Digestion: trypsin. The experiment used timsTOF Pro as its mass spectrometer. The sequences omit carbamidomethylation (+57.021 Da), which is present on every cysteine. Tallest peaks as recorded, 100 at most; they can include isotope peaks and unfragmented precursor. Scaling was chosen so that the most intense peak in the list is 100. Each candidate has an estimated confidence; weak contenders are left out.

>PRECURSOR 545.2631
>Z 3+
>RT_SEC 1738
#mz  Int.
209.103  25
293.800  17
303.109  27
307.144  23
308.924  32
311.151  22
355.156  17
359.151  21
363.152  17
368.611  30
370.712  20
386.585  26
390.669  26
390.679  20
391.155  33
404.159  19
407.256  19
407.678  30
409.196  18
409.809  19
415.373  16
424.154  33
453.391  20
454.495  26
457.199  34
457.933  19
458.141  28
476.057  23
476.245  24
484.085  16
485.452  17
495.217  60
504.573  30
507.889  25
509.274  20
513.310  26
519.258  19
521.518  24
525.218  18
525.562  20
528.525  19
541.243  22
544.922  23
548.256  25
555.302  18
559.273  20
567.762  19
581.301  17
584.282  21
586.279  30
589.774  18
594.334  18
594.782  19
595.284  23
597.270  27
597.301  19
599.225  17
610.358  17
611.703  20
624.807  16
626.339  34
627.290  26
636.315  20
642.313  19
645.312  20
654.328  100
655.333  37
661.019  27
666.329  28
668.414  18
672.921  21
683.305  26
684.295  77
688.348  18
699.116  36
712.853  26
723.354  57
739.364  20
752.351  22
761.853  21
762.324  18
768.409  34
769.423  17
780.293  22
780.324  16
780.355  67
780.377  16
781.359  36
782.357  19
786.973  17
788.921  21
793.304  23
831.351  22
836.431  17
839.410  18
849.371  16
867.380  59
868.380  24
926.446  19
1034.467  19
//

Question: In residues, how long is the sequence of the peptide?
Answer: Residue count: 15.

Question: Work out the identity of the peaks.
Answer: y2 (307.144); y7++ (390.679); y3-NH3 (391.155); b9++ (476.245); y4 (495.217); y11-NH3++ (586.279); y11++ (594.782); y11++ isotope (595.284); a6 (626.339); b6-H2O (636.315); b6 (654.328); b6 isotope (655.333); y6 (683.305); y13-H2O++ (723.354); y14-NH3++ (752.351); y7-H2O (762.324); y7 (780.355); y7 isotope (781.359); y7 2nd isotope (782.357); b8-H2O (836.431); y8-H2O (849.371); y8 (867.380); y8 isotope (868.380); y10-NH3 (1034.467)

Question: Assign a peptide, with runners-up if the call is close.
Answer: LGFQHALSPSTSTCK
Estimated confidence: 99%

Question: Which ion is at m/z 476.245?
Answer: m/z 476.245 corresponds to b9++, i.e. the first 9 residues (LGFQHALSP), charge 2+.

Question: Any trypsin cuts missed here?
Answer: There are none.

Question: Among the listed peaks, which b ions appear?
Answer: b6 and b9.